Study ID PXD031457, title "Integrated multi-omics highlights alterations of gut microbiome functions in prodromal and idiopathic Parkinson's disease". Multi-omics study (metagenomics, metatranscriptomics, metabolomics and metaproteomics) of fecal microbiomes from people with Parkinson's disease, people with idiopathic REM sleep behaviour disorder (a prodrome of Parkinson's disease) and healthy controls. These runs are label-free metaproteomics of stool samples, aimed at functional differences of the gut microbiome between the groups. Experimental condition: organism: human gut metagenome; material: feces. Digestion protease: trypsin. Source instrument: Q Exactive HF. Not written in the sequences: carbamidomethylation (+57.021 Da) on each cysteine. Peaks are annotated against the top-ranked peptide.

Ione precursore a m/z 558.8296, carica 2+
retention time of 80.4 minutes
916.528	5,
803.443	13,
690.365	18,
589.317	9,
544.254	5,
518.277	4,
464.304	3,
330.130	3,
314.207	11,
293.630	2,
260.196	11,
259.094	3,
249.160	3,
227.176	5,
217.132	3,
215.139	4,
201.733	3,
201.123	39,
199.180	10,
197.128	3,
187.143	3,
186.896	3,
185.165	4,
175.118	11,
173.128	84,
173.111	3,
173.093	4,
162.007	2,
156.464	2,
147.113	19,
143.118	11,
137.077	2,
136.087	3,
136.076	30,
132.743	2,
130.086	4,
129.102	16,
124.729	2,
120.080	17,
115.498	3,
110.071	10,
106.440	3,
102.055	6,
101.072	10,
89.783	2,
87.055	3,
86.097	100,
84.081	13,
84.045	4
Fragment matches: 86.097 imm L/I, 173.128 a(2), 201.123 b(2), 147.113 y(1), 690.365 y(6), 129.102 y(1)-H2O, 84.081 imm K-NH3, 803.443 y(7), 260.196 y(2), 314.207 b(3), 199.180 internal IL-CO, 589.317 y(5), 102.055 imm E, 916.528 y(8), 227.176 internal IL, 173.093 internal TA, 215.139 internal LT, 518.277 y(4), 84.045 imm E-H2O, 130.086 y(1)-NH3, 197.128 internal LT-H2O, 259.094 internal EE, 187.143 internal LT-CO, 330.130 internal AEE
First choice: SILLTAEELK (0.99)
Elemental formula: C50H89N11O17 | Calculated mass: 1115.6438 Da | Precursor error: +0.8 ppm | Bond coverage: 7 of 9